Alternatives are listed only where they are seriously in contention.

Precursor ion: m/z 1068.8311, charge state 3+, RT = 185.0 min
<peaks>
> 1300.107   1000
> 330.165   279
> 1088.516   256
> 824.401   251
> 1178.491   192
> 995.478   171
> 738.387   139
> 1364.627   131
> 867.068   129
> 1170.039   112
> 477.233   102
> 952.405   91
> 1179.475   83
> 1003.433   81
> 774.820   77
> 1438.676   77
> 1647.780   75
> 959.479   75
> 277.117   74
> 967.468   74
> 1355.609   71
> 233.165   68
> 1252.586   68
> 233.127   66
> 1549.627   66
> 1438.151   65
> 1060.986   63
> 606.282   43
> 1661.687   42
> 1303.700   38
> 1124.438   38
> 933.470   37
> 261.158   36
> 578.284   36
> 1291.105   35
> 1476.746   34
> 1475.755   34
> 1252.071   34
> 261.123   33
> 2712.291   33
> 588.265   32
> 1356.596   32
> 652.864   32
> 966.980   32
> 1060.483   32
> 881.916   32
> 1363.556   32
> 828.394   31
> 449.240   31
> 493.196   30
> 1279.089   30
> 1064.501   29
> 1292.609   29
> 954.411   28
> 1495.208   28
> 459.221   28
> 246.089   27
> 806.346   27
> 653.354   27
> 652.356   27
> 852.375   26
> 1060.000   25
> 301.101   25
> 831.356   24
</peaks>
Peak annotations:
int. PY-28 233.127
int. LF-28 233.165
int. PY 261.123
int. LF 261.158
int. FE 277.117
b3 330.165
a4 449.240
b4-18 459.221
b4 477.233
b5-18 588.265
b5 606.282
y11^2 652.356
y11^2 iso1 652.864
y13^2 738.387
y15^2 824.401
y16^2 881.916
y8 933.470
y18^2 966.980
y19^2 995.478
y20^2 1060.000
y21^2 1088.516
y22^2 1170.039
y24-18^2 1291.105
y24^2 1300.107
y11 1303.700
y25-18^2 1355.609
y25^2 1364.627
y26^2 1438.151
y13 1475.755
y13 iso1 1476.746
y15 1647.780
Peptide call: SELFEPYYGEGGIDGDGDITRPENISAFR
Conf.: 90%
Molecular formula: C141H206N36O50; Precursor error: +1.0 ppm; Share of listed intensity explained: 66%; Cleavages seen: 13 of 28; From protein: Cap-specific mRNA (nucleoside-2'-O-)-methyltransferase 1 (CMTR1, Q8N1G2); Taxon: Homo sapiens

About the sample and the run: The material is from Homo sapiens. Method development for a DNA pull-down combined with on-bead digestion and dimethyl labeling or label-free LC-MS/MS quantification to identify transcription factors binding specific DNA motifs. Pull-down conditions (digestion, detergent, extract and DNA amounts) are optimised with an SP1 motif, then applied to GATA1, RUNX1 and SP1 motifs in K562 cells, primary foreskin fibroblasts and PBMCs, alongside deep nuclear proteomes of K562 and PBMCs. Experimental condition: strain: K562; treatment: none (nuclear proteome); extract: nuclear extract, FASP digest; method: label-free, UPS2 spike-in. The technique used to fragment the peptides was HCD.